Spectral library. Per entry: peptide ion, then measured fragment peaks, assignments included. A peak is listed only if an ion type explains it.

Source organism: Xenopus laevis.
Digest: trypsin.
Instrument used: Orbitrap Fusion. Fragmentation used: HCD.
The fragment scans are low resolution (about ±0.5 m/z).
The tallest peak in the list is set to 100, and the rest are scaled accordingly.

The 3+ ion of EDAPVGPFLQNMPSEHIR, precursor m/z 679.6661
175.14 13 y1+
217.07 17 a2+
227.06 13 b2-H2O+
245.03 32 b2+
316.12 8 b3+
369.78 31 y6++
425.28 10 y3+
641.21 12 y5+
734.87 16 y12++
738.36 100 y6+
739.41 34 y6+ isotope
763.87 18 y13++
813.26 12 b8+
861.54 19 y15++
869.39 24 y7+
870.43 9 y7+ isotope
983.44 37 y8+
984.45 20 y8+ isotope
1093.52 6 y9-H2O+
1094.48 10 y9-NH3+
1095.52 4 y9-NH3+ isotope
1111.46 26 y9+
1112.46 16 y9+ isotope
1224.61 9 y10+
1225.62 7 y10+ isotope
Probability correct: 99%

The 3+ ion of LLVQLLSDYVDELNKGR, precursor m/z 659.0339
136.17 35 immonium Y
199.24 100 a2+
227.11 74 b2+
360.18 24 y3+
466.02 20 y8++
547.47 25 y9++
605.25 18 y10++
648.51 55 y11++
653.36 16 precursor-H2O+++
704.67 30 y12++
716.37 30 y6+
761.46 48 y13++
831.29 52 y7+
832.45 21 y7+ isotope
875.11 36 y15++
930.48 41 y8+
1093.55 15 y9+
1208.45 16 y10+
1295.66 35 y11+
1296.66 30 y11+ isotope
1408.66 22 y12+
1409.74 17 y12+ isotope
1521.79 16 y13+
Probability correct: 99%

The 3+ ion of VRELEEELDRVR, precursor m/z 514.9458
175.13 80 y1+
215.38 100 y3++
385.21 25 b3+
394.19 27 y6++
458.75 27 y7++
482.23 33 y11+++
498.23 40 b4+
509.18 43 precursor-H2O+++
627.35 38 b5+
635.40 49 b10++ or y10-H2O++
644.46 59 y10++
756.29 25 b6+
885.35 34 b7+
886.41 14 b7+ isotope
916.58 9 y7+
1113.48 14 b9+
Probability correct: 99%

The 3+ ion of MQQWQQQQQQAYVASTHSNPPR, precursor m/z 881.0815
136.16 40 immonium Y
175.08 100 y1+
369.22 66 y3+
388.12 96 b3+
570.33 68 y5+
966.43 73 y9+
967.43 35 y9+ isotope
970.52 36 y17++
1065.53 56 y10+
1127.72 38 y19++
1182.53 43 y20-H2O++
1299.64 40 y12+
Probability correct: 99%